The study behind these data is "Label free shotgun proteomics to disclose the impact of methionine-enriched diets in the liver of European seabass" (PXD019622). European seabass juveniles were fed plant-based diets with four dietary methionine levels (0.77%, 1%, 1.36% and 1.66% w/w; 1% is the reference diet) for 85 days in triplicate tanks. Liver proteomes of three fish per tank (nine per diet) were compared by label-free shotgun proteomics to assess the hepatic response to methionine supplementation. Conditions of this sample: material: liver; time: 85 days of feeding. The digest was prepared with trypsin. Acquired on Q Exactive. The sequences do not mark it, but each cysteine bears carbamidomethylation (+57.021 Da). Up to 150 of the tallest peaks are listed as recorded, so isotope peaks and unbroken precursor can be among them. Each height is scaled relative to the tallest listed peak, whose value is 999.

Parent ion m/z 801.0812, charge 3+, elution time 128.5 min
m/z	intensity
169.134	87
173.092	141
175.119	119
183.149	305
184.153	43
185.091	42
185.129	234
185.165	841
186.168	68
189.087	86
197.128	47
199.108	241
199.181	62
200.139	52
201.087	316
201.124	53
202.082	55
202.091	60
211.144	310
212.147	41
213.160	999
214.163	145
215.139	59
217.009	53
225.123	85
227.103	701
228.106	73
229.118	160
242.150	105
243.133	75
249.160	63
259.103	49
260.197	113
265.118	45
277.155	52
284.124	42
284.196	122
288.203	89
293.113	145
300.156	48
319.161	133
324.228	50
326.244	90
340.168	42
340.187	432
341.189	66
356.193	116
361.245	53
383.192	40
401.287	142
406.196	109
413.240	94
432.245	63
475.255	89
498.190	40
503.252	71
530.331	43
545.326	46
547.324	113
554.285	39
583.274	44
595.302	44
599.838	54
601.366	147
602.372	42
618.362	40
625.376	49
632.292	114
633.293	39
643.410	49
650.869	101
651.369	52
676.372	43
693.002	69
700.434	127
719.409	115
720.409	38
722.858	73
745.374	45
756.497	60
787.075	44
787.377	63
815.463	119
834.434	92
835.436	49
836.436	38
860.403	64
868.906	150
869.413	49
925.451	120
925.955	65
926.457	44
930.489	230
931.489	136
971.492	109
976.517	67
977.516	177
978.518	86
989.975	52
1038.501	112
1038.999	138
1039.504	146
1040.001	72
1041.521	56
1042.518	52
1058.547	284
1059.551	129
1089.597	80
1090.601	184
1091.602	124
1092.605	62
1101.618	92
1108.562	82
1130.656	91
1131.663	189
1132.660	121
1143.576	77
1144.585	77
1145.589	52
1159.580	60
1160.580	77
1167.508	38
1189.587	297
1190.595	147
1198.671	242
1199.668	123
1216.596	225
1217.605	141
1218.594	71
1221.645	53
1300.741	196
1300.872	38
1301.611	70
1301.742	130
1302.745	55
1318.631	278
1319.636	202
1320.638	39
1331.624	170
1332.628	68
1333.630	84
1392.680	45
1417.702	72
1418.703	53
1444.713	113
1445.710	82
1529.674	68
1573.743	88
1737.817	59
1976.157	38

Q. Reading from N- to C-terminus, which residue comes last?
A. Lysine [K].

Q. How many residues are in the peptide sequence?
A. Residue count: 21.

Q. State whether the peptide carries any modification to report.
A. No reportable modification.

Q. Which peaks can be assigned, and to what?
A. b2 213.160 | a2 185.165 | internal LPE 340.187 | y11 1216.596 | y12 1331.624 | y15++ 868.906 | y18++ 13C2 1039.504 | b2 13C 214.163 | y11 13C 1217.605 | y18++ 13C 1038.999 | y16++ 925.451 | y6 719.409 | internal PEIYE 632.292 | y13 1444.713 | y2 260.197 | y4 547.324 | y18++ 1038.501 | y8 971.492 | internal EIY 406.196 | y7 834.434 | b3 326.244 | y14 1573.743 | y12 13C2 1333.630 | y13 13C 1445.710 | y10 13C 1160.580 | y13++ 722.858 | y18++ 13C3 1040.001 | internal PEIY 503.252 | y12 13C 1332.628 | a2 13C 186.168 | internal LPE 13C 341.189 | y16++ 13C 925.955 | y15-NH3++ 860.403 | y14++ 787.377 | y10 1159.580 | y3 361.245 | y17++ 989.975 | internal LLP 324.228 | y15++ 13C 869.413 | y7 13C 835.436 | internal PEIYEL 745.374 | y16++ 13C2 926.457 | y5 618.362 | internal PEIYE 13C 633.293 | y7 13C2 836.436 | y6 13C 720.409

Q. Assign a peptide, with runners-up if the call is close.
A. VLLPEIYELDGSTHDTAWTLK, 0.99

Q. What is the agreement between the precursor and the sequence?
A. The m/z calculates to 801.0810, so the error is +0.2 ppm.

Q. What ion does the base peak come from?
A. m/z 213.160, ion b2, the first 2 residues (VL), charge 1+.

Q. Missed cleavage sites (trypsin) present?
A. No missed sites.

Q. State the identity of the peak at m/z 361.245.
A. At m/z 361.245: y3, corresponding to the last 3 residues (TLK), charge 1+.